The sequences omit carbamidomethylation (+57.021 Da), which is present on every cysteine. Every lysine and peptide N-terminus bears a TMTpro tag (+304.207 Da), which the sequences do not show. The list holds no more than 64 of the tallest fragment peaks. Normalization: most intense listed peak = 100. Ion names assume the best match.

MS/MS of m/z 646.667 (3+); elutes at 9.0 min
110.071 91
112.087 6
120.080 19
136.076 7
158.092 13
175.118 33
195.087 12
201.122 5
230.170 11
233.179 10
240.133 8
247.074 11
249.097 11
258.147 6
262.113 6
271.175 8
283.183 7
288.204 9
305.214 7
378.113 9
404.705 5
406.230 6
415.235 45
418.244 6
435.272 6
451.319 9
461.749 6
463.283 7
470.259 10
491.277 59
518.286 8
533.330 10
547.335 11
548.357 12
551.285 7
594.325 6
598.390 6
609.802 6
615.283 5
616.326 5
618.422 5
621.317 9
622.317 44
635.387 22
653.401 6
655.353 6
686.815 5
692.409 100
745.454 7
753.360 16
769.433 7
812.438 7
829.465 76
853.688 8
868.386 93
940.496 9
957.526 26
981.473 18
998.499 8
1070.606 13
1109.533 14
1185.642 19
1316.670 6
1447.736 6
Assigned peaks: 110.07 (imm H) | 112.09 (imm R-NH3) | 120.08 (imm F) | 158.09 (y1-NH3) | 175.12 (y1) | 195.09 (internal-HG) | 201.12 (internal-SL) | 240.13 (internal-GSL-H2O) | 247.07 (internal-MD) | 258.15 (internal-GSL) | 271.18 (y2-NH3) | 288.20 (y2) | 305.21 (tag ion) | 378.11 (internal-MMD) | 406.23 (y7-H2O^2) | 415.24 (y7^2) | 418.24 (y3-NH3) | 435.27 (y3) | 463.28 (a2) | 470.26 (y8-H2O^2) | 491.28 (b2) | 548.36 (y4) | 594.33 (a3) | 615.28 (b8-NH3^2) | 622.32 (b3) | 635.39 (y5) | 686.82 (b10-H2O^2) | 692.41 (y6) | 753.36 (b4) | 812.44 (y7-NH3) | 829.47 (y7) | 868.39 (b5) | 940.50 (y8-NH3) | 957.53 (y8) | 981.47 (b6) | 1070.61 (y9) | 1109.53 (b7) | 1185.64 (y10) | 1316.67 (y11) | 1447.74 (y12)
Candidate: GEMMDLQHGSLFLR
Chance of being right: 99%
Molecular formula: C78[13C]7H137N21[15N]2O24S2 | Theoretical neutral mass: 1936.9824 Da | Explained intensity: 83% | Cleavages seen: 12 of 13 | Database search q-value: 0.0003 | Source protein: L-lactate dehydrogenase A chain (LDHA, P00338) | Location: 60-73 | Residues whose order the peaks leave open: G1-E2

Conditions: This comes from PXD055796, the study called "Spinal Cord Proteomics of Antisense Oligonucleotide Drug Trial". Sample origin: Homo sapiens. Urea lysis, LysC/trypsin digestion, HLB desalting, TMT labelling with a pooled internal standard per batch, high-pH reversed-phase offline fractionation, nano C18 180-min gradient, data-dependent HCD MS/MS on Orbitrap Astral. Recorded for this sample: run type: fraction series; material: spinal cord tissue; extract: high-pH reversed-phase peptide fraction; fraction: 87. Digested with trypsin. Precursors were fragmented using HCD; instrument: Orbitrap Astral.